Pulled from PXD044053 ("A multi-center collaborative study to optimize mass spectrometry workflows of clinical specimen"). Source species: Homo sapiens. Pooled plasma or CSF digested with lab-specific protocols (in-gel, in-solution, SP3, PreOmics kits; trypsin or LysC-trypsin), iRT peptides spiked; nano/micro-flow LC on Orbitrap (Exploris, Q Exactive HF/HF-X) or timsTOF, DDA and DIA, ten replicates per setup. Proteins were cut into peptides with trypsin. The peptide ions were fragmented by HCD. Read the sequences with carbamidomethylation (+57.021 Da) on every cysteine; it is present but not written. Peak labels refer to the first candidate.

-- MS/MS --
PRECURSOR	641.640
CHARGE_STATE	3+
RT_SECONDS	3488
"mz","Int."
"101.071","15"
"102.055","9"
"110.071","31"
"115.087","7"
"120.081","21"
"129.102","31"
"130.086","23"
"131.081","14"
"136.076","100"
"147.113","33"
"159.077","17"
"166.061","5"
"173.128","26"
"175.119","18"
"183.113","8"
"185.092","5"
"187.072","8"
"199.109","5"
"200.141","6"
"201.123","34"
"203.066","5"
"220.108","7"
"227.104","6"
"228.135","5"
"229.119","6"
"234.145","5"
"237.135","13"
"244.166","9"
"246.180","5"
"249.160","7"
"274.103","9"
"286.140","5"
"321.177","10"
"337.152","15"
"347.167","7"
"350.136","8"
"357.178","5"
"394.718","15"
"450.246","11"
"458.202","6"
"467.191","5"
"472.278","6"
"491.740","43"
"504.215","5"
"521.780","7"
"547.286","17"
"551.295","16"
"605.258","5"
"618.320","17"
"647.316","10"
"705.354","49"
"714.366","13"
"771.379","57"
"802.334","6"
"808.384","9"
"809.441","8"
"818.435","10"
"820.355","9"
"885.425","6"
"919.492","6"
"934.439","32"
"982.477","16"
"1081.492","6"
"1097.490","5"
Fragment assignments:
- Imm-Q, 101.071
- y1, 175.119
- a2, 201.123
- b2, 229.119
- y3, 347.167
- b3, 357.178
- b4, 504.215
- y5, 547.286
- b5, 605.258
- y6, 618.320
- y7, 705.354
- y8, 818.435
Putative peptide: DIQM[Oxidation]TQTPSSLSASLGDR [99%]
Calculated mass: 1921.9051 Da
Explained intensity: 20%
Bond coverage: 10 of 17
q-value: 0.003
Measured neutral mass: 1921.898 Da
Order taken from the database: D1-I2, Q6-S10, S14-L15, G16-D17
Another precursor seems to contribute: EGYYGYTGAFR (2+, m/z 642.29): b2 187.072, b3 350.136, y4 450.246, y5 551.295, y7 771.379, y8 934.439